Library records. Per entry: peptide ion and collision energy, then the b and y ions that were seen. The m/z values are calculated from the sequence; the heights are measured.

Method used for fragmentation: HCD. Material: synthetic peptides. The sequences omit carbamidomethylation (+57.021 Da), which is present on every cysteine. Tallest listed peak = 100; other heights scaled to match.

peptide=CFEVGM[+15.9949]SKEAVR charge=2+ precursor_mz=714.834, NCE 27
175.119 22 y1
308.106 34 b2
437.149 100 b3
561.285 24 y10²⁺
634.819 37 y11²⁺
836.429 40 y7
893.451 69 y8
992.519 53 y9
1121.562 40 y10

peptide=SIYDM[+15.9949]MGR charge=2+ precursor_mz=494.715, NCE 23
175.119 1 y1
201.123 30 b2
232.140 2 y2
363.181 2 y3
364.187 3 b3
394.657 46 y6²⁺
451.199 3 y7²⁺
479.214 1 b4
510.216 6 y4
625.243 18 y5
626.249 2 b5
788.307 100 y6

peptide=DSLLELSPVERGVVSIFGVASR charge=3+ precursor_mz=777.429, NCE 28
175.119 3 y1
203.066 6 b2
262.151 2 y2
316.150 33 b3
318.677 2 y6²⁺
333.188 2 y3
375.219 1 y7²⁺
429.234 18 b4
432.257 3 y4
489.278 17 y5
558.277 21 b5
624.365 4 y12²⁺
636.346 26 y6
648.843 4 b12²⁺
671.361 11 b6
688.886 2 y13²⁺
698.378 4 b13²⁺
747.912 3 b14²⁺
749.430 5 y7
758.393 8 b7
786.946 64 y15²⁺
791.428 3 b15²⁺
830.462 97 y16²⁺
836.462 16 y8
887.005 78 y17²⁺
935.531 15 y9
951.526 100 y18²⁺
1008.068 47 y19²⁺
1064.610 3 y20²⁺
1296.679 3 b12
1395.748 4 b13

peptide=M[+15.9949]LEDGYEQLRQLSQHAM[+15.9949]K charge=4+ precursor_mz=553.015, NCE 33
147.113 23 y1
251.626 14 y4²⁺
261.127 53 b2
294.148 34 y2
359.171 2 y6²⁺
365.185 42 y3
390.169 27 b3
495.593 8 y12³⁺
502.244 50 y4
549.947 20 y13³⁺
557.793 25 y9²⁺
568.954 18 y14³⁺
607.297 13 y15³⁺
614.335 50 y10²⁺
626.287 3 b10²⁺
630.303 12 y5
639.304 3 b16³⁺
650.311 8 y16³⁺
678.364 66 y11²⁺
717.335 34 y6
742.886 100 y12²⁺
824.417 16 y13²⁺
830.419 9 y7
852.928 41 y14²⁺
910.441 33 y15²⁺
958.452 8 b16²⁺
958.477 8 y8
974.963 7 y16²⁺

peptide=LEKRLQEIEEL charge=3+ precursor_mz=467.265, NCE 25
132.102 47 y1
243.134 33 b2
261.145 2 y2
384.740 2 b6²⁺
449.261 13 b7²⁺
505.803 35 b8²⁺
527.330 1 b4
570.325 65 b9²⁺
634.846 100 b10²⁺
640.414 1 b5
768.473 4 b6
897.515 9 b7
1010.599 2 b8
1139.642 2 b9

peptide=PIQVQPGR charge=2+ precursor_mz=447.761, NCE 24
175.119 1 y1
211.144 37 b2
232.140 1 y2
329.193 27 y3
339.203 31 b3
342.693 7 y6²⁺
399.235 7 y7²⁺
438.271 9 b4
457.252 23 y4
556.320 40 y5
566.330 7 b5
684.379 100 y6
797.463 14 y7

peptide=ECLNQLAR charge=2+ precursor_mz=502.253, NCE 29
175.119 23 y1
246.156 38 y2
290.081 24 b2
301.174 1 y5²⁺
357.716 3 y6²⁺
359.240 33 y3
403.165 2 b3
437.732 7 y7²⁺
487.299 36 y4
601.342 100 y5
714.426 85 y6
874.456 5 y7

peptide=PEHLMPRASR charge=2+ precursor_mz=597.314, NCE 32
175.119 33 y1
364.162 13 b3
477.246 11 b4
484.266 100 y8²⁺
548.788 13 y9²⁺
586.342 16 y5
608.286 7 b5
717.382 11 y6
1019.509 9 b9

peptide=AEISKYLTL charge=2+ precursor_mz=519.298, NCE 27
132.102 26 y1
201.087 100 b2
233.150 35 y2
314.171 9 b3
401.203 4 b4
419.258 13 y7²⁺
509.297 3 y4
529.298 5 b5
637.392 14 y5
692.361 10 b6
724.424 77 y6
805.445 24 b7
837.508 87 y7
906.493 17 b8
966.551 3 y8

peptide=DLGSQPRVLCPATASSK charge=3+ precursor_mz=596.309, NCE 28
147.113 1 y1
229.118 13 b2
234.145 2 y2
286.140 3 b3
321.177 2 y3
331.179 4 y7²⁺
373.172 2 b4
392.214 2 y4
411.195 1 y8²⁺
427.230 1 b8²⁺
483.772 1 b9²⁺
493.262 2 y5
501.230 1 b5
563.787 1 b10²⁺
564.299 1 y6
595.322 1 y11²⁺
643.848 26 y12²⁺
661.352 13 y7
707.877 7 y13²⁺
751.393 12 y14²⁺
754.384 1 b7
779.904 100 y15²⁺
821.382 3 y8
836.446 1 y16²⁺
853.453 1 b8
934.466 1 y9
966.537 2 b9
1126.567 1 b10

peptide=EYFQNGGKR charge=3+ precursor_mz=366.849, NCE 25
175.119 20 y1
209.132 6 y4²⁺
266.154 20 y5²⁺
330.183 34 y6²⁺
360.235 4 y3
403.717 100 y7²⁺
417.257 26 y4
485.249 12 y8²⁺
531.300 54 y5
659.358 11 y6

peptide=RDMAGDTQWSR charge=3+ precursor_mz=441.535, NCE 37
175.119 100 y1
262.151 56 y2
272.135 38 b2
339.172 7 y5²⁺
374.158 5 b7²⁺
403.176 40 b3
448.230 91 y3
474.213 36 b4
531.227 48 b9²⁺
531.234 48 b5
576.289 24 y4
646.261 91 b6

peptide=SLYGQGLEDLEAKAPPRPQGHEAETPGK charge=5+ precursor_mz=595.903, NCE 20
147.113 2 y1
201.123 82 b2
301.187 3 y3
364.187 17 b3
402.235 3 y4
421.208 3 b4
500.923 3 y14³⁺
549.267 5 b5
567.301 2 y16³⁺
590.980 10 y17³⁺
606.288 3 b6
633.994 5 y18³⁺
653.829 67 y12²⁺
671.689 7 y19³⁺
684.357 3 b19³⁺
702.355 2 y13²⁺
710.031 7 y20³⁺
719.372 2 b7
750.881 11 y14²⁺
753.045 30 y21³⁺
786.400 6 y15²⁺
786.899 4 b15²⁺
790.740 10 y22³⁺
809.747 100 y23³⁺
852.433 9 y24³⁺
871.440 24 y25³⁺